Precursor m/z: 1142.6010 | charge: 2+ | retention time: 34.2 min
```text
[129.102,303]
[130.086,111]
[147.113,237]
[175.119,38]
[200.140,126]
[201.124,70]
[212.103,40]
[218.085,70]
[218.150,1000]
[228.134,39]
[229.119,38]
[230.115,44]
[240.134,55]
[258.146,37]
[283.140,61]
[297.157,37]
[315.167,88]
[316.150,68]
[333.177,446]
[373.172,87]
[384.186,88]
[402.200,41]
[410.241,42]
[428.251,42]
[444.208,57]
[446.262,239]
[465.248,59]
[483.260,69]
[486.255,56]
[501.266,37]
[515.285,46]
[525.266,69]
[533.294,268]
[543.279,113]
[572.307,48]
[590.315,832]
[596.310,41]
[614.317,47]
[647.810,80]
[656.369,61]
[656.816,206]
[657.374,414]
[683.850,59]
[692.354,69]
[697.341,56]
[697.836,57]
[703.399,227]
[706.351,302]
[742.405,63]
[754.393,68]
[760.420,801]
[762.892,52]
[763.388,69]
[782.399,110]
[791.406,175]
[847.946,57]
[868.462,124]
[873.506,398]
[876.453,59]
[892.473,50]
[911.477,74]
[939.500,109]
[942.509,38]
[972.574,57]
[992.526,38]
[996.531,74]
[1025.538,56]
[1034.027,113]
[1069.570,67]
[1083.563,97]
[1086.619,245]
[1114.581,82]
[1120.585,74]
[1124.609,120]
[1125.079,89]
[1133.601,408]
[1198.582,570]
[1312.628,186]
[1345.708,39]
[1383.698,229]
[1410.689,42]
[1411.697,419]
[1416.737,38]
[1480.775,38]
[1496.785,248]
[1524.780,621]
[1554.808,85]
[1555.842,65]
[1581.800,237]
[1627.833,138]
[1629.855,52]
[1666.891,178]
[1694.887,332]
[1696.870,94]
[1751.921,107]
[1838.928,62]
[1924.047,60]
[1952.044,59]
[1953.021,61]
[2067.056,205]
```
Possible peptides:
1) AGTATVRPNAGSDNVLGLGSLDAK | 99%
Error: +2.4 ppm | Matched intensity: 86% | Cleavages seen: 20 of 23 | Neutral mass: 2283.187 Da
Explained peaks: y(1)-H2O+ at 129.102, y(1)-NH3+ at 130.086, y(1)+ at 147.113, y(2)-H2O+ at 200.140, y(2)-NH3+ at 201.124, b(3)-H2O+ at 212.103, y(2)+ at 218.150, GLG internal at 228.134, LD internal at 229.119, b(3)+ at 230.115, LGS-H2O internal at 240.134, LGS internal at 258.146, b(4)-H2O+ at 283.140, y(3)-H2O+ at 315.167, y(3)-NH3+ at 316.150, y(3)+ at 333.177, GSLD internal at 373.172, b(5)-H2O+ at 384.186, b(5)+ at 402.200, y(4)-H2O+ at 428.251, y(4)+ at 446.262, b(6)-H2O+ at 483.260, b(6)+ at 501.266, y(5)-H2O+ at 515.285, y(5)+ at 533.294, y(6)-H2O+ at 572.307, y(6)+ at 590.315, b(14)-H2O++ at 647.810, b(14)++ at 656.816, b(7)+ at 657.374, b(15)-H2O++ at 697.341, b(15)-NH3++ at 697.836, y(7)+ at 703.399, b(15)++ at 706.351, y(8)-H2O+ at 742.405, y(8)+ at 760.420, b(16)++ at 762.892, b(16)++ isotope at 763.388, b(17)-H2O++ at 782.399, b(17)++ at 791.406, b(18)++ at 847.946, b(9)+ at 868.462, y(9)+ at 873.506, b(19)++ at 876.453, y(18)++ at 892.473, b(10)+ at 939.500, y(10)+ at 972.574, y(20)++ at 992.526, b(11)+ at 996.531, b(22)++ at 1034.027, b(12)+ at 1083.563, y(11)+ at 1086.619, precursor-H2O++ at 1133.601, b(13)+ at 1198.582, b(14)+ at 1312.628, y(14)+ at 1345.708, a(15)+ at 1383.698, b(15)+ at 1411.697, y(15)+ at 1416.737, a(16)+ at 1496.785, b(16)+ at 1524.780, b(17)+ at 1581.800, y(17)+ at 1627.833, a(18)+ at 1666.891, b(18)+ at 1694.887, b(19)+ at 1751.921, b(20)+ at 1838.928, b(21)+ at 1952.044, b(22)+ at 2067.056

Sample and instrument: The digestion used trypsin. Mass spectrometer: Q Exactive.